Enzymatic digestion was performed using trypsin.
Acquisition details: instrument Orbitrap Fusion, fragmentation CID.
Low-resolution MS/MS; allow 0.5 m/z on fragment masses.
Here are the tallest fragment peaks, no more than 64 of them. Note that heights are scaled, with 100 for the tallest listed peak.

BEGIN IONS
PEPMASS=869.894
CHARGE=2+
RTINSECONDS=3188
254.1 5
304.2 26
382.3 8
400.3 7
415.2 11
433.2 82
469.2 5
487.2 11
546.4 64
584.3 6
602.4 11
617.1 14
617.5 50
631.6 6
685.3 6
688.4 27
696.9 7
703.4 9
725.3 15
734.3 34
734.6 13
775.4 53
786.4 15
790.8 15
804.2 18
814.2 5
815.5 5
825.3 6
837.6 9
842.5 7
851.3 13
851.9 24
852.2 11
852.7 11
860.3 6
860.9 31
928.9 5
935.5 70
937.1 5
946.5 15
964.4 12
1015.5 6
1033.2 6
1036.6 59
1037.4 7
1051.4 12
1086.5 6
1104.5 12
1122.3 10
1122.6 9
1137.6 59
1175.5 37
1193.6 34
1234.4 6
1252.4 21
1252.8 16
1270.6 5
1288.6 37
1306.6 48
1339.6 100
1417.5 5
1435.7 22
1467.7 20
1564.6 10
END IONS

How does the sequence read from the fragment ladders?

The precursor ion at m/z 869.894 carries charge 2+, so its neutral mass is 1737.773 Da.

Start at 19.018 (water plus a proton) and follow the y series from the C-terminus:
y2 304.2: +285.2 = tentatively E + R, or V + W, order unknown
y3 433.2: +129.0 = E
y4 546.4: +113.2 = L/I
y5 617.5: +71.1 = A
y6 688.4: +70.9 = A
y7 775.4: +87.0 = S
y8 935.5: +160.1 = C(+57.02)
y9 1036.6: +101.1 = T
y10 1137.6: +101.0 = T
y12 1339.6: +202.0 = tentatively A + M, or D + S, or T + T, order unknown
y13 1467.7: +128.1 = K/Q
MH+ exceeds the last y ion by 271.1, corresponding to tentatively D + R, order unknown

Starting from a proton (1.007), the b series reads from the N-terminus:
b? 400.3: +399.3 = unidentified residues
b? 487.2: +86.9 = S
b? 602.4: +115.2 = D
b? 703.4: +101.0 = T
b? 964.4: +261.0 = tentatively C(+57.02) + T, or F + N, or M(+15.99) + N, order unknown
b? 1051.4: +87.0 = S
b? 1122.6: +71.2 = A
b? 1193.6: +71.0 = A
b? 1306.6: +113.0 = L/I
b? 1435.7: +129.1 = E
b? 1564.6: +128.9 = E
Gap between the last b ion and the whole peptide (MH+, less water): 156.2 = R

Result: [271.1](K/Q)SDTTC[Carbamidomethyl]SAALEER, incomplete where a mass is shown. Leu and Ile weigh the same, so both are written L.

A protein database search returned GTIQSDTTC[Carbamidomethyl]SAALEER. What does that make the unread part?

271.1 = GTI (calculated 271.153)
Whole peptide: calculated 1737.784 Da, measured 1737.773.

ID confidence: high
Ion assignments:
y2: 304.2
y3: 433.2
y4: 546.4
y5: 617.5
y6: 688.4
y7: 775.4
y8: 935.5
y9: 1036.6
y10: 1137.6
y12: 1339.6
y13: 1467.7
y13^2+: 734.3
y14^2+: 790.8
b4: 400.3
b5: 487.2
b6: 602.4
b7: 703.4
b9: 964.4
b10: 1051.4
b11: 1122.6
b12: 1193.6
b13: 1306.6
b14: 1435.7
b15: 1564.6
y3-H2O: 415.2
y11-H2O: 1234.4
y13-H2O^2+: 725.3
b3-H2O: 254.1
b4-H2O: 382.3
b5-H2O: 469.2
b6-H2O: 584.3
b7-H2O: 685.3
b8-H2O: 786.4
b9-H2O: 946.5
b11-H2O: 1104.5
b12-H2O: 1175.5
b13-H2O: 1288.6
b14-H2O: 1417.5
prec-H2O^2+: 860.9
y9 iso1: 1037.4